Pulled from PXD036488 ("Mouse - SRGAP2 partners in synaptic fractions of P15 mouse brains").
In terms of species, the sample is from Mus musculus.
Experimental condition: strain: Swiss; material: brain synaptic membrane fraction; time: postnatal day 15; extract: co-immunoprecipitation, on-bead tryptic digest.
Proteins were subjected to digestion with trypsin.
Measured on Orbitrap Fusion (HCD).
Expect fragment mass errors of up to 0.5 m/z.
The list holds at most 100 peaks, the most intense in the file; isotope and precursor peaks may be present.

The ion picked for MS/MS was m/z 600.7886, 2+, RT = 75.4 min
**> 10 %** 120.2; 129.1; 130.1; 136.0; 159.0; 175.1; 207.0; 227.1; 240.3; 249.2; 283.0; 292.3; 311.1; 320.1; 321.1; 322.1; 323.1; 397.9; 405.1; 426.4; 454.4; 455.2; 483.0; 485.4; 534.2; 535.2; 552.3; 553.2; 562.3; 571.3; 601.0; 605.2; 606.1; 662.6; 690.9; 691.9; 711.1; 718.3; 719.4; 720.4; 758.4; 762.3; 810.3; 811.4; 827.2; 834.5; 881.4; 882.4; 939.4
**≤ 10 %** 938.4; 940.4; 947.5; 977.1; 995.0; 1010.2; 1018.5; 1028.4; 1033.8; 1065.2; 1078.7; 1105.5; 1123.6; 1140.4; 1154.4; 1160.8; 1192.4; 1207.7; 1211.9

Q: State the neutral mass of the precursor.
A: Mass (neutral) 1199.563 Da, computed as (m/z − 1.00728) × 2.

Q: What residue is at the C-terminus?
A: Arginine, i.e. R.

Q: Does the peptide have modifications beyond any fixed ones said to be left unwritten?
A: No, none.

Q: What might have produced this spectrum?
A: DGFYLAPDFR
Certainty: high
Competing matches: none close

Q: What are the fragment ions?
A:
120.2,Imm-F
136.0,Imm-Y
175.1,y1
320.1,b3
322.1,y2
483.0,b4
534.2,y4
535.2,y4 isotope
605.2,y5
606.1,y5 isotope
718.3,y6
719.4,y6 isotope
881.4,y7
882.4,y7 isotope
1028.4,y8

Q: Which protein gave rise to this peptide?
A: Ribosomal protein S6 kinase beta-1 (Rps6kb1, Q8BSK8), residues 8 to 17 (not unique: other genes encoding it, 1).

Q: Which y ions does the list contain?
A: y1, y2, y4, y5, y6, y7 and y8.

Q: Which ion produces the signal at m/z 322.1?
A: m/z 322.1 is identified as y2, representing the last 2 residues (FR), charge 1+.